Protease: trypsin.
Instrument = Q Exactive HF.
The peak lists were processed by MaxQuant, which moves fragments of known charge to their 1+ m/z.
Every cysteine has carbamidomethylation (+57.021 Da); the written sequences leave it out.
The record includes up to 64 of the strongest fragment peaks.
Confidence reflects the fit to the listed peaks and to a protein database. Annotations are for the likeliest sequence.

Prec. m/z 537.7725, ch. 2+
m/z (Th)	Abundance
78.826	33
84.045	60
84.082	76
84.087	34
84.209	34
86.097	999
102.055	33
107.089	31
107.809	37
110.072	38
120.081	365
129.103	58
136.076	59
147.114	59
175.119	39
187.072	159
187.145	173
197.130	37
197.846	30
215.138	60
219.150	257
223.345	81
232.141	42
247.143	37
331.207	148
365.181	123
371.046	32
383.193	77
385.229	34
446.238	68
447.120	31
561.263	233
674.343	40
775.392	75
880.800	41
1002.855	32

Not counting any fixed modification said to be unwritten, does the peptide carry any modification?
No modification to report.

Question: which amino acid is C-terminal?
Arginine, written R.

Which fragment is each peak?
m/z 175.119: y1 +R
m/z 232.141: y2 +G
m/z 331.207: y3 +V
m/z 446.238: y4 +D
m/z 561.263: y5 +D
m/z 674.343: y6 +I
m/z 775.392: y7 +T
m/z 187.072: b2 +EG
m/z 383.193: b4-18
m/z 102.055: a1
m/z 187.145: int. LT-28
m/z 197.130: int. LT-18
m/z 215.138: int. LT
m/z 84.045: immonium E-18
m/z 86.097: immonium L/I

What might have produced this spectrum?
EGLTIDDVGR
P(correct): 0.99

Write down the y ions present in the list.
y1, y2, y3, y4, y5, y6 and y7.

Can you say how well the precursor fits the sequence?
Against the calculated m/z of 537.7749, the error is -4.5 ppm.

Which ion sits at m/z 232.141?
m/z 232.141, ion y2, the last 2 residues (GR), charge 1+.